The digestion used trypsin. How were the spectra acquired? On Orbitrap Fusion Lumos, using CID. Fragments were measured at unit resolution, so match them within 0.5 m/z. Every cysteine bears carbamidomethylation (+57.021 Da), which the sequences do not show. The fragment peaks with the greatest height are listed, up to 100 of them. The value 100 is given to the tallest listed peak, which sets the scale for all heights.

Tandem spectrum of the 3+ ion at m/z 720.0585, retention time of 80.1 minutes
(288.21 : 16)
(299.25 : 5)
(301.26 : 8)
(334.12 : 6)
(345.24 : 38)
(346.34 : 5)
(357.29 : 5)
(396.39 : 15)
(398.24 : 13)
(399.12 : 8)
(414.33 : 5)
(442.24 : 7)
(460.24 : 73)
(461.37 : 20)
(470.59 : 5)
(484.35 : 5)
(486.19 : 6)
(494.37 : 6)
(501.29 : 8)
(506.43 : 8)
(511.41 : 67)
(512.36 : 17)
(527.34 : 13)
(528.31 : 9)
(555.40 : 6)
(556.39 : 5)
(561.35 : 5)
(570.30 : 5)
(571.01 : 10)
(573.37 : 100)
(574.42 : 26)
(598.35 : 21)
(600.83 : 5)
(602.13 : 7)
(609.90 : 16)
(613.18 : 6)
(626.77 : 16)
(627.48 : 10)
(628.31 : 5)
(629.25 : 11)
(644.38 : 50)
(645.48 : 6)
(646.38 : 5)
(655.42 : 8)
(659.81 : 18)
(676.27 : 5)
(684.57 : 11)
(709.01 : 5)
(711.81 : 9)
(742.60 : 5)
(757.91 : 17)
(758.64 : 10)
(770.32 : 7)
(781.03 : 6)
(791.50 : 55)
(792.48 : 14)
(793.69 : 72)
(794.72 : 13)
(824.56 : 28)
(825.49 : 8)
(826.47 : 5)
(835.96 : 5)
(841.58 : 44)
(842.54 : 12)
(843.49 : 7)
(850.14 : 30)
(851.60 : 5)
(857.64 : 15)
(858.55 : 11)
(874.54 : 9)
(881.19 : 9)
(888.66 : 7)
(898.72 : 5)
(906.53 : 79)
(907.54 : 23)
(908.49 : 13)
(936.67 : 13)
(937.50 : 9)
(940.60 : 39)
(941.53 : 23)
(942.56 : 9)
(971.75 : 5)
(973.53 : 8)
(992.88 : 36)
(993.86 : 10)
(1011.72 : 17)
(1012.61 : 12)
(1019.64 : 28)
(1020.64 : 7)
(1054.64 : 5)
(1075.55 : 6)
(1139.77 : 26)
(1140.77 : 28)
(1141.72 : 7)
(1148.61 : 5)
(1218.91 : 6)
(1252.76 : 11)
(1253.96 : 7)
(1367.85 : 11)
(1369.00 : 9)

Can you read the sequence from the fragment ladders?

Neutral mass 2157.154 Da (precursor m/z 720.0585, 3+).

y ladder (C-terminus first), start = water + proton (19.018):
y2 288.21: +269.19 = a gap consistent with L/I + R
y3 345.24: +57.03 = G
y4 460.24: +115.00 = D
y5 573.37: +113.13 = L/I
y6 644.38: +71.01 = A
y7 791.50: +147.12 = F
y8 906.53: +115.03 = D
y9 1019.64: +113.11 = L/I
From the last y ion up to MH+: 1138.52 = residues not identified by this step

For the b series, read from the N-terminus and start from a proton (1.007):
b 299.25: +298.24 = residues not identified by this step
b 398.24: +98.99 = V
b 511.41: +113.17 = L/I
b 598.35: +86.94 = S
b 655.42: +57.07 = G
b 841.58: +186.16 = W
b 940.60: +99.02 = V
b 1011.72: +71.12 = A
b 1139.77: +128.05 = K/Q
b 1252.76: +112.99 = L/I
b 1367.85: +115.09 = D

Reading, N- to C-terminus: (298.24 Da)VLSGWVA(K/Q)LDFALDG(269.19 Da) (unresolved stretches are given as masses). L is written for L/I.

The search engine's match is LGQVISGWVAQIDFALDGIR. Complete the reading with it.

- LGQ: calculated 298.164, observed 298.24
- IR: calculated 269.185, observed 269.19
Total: 2157.158 Da calculated, 2157.154 Da from the precursor.

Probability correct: 99%
Assignments: 288.21 y2; 345.24 y3; 460.24 y4; 573.37 y5; 644.38 y6; 791.50 y7; 396.39 y7^2; 906.53 y8; 1019.64 y9; 609.90 y11^2; 659.81 y12^2; 781.03 y14^2; 881.19 y16^2; 299.25 b3; 398.24 b4; 511.41 b5; 598.35 b6; 655.42 b7; 841.58 b8; 940.60 b9; 1011.72 b10; 506.43 b10^2; 1139.77 b11; 1252.76 b12; 626.77 b12^2; 1367.85 b13; 684.57 b13^2; 757.91 b14^2; 793.69 b15^2; 850.14 b16^2; 992.88 b19^2; 442.24 y4-H2O; 555.40 y5-H2O; 494.37 b5-NH3; 561.35 b11-H2O^2; 824.56 y15^2 or b8-NH3; 461.37 y4 13C; 512.36 b5 13C; 645.48 y6 13C; 792.48 y7 13C; 842.54 b8 13C; 941.53 b9 13C; 1012.61 b10 13C; 1020.64 y9 13C; 1253.96 b12 13C; 1369.00 b13 13C